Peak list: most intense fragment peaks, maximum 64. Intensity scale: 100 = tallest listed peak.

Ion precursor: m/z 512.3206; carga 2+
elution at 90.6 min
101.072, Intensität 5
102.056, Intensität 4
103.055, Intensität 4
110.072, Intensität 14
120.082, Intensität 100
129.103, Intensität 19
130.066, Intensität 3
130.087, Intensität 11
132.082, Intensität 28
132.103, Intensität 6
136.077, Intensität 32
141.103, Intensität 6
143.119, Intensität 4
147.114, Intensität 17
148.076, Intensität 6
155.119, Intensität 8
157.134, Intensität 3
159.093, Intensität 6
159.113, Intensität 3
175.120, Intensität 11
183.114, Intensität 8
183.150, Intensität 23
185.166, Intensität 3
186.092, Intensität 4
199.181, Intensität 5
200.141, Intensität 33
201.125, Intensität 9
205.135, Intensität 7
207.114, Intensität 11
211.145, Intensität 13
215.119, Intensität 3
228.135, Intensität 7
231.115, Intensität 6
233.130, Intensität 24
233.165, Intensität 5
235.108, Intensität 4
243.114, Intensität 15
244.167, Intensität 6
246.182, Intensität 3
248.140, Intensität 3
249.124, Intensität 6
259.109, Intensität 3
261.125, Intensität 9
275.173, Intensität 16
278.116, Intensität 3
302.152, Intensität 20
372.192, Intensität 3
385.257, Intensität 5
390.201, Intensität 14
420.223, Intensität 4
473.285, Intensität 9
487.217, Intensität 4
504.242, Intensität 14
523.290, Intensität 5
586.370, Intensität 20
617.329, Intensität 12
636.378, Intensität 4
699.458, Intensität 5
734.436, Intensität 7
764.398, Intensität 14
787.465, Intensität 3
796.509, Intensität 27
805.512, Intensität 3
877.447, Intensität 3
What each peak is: y1 +R (175.120); y5 (473.285); y6 +I (586.370); y7 +I (699.458); y8 +P (796.509); b2 +NI (228.135); a2 (200.141)
Interpretation: NIPIIGIGAR
How sure: firm, 99%
Modifications: none; Elemental formula: C46H82N14O12; Calculated mass: 1022.6237 Da; Precursor mass error: +2.9 ppm; Matched intensity: 16%; From protein: Uncharacterized protein (CAALFM_C101620CA, A0A1D8PCJ0); Observed mass: 1022.627 Da

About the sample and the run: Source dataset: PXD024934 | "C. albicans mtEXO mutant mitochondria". The analysed material came from Candida albicans. Digestion of the proteins employed trypsin. MS/MS on LTQ Orbitrap Elite, fragmentation by HCD.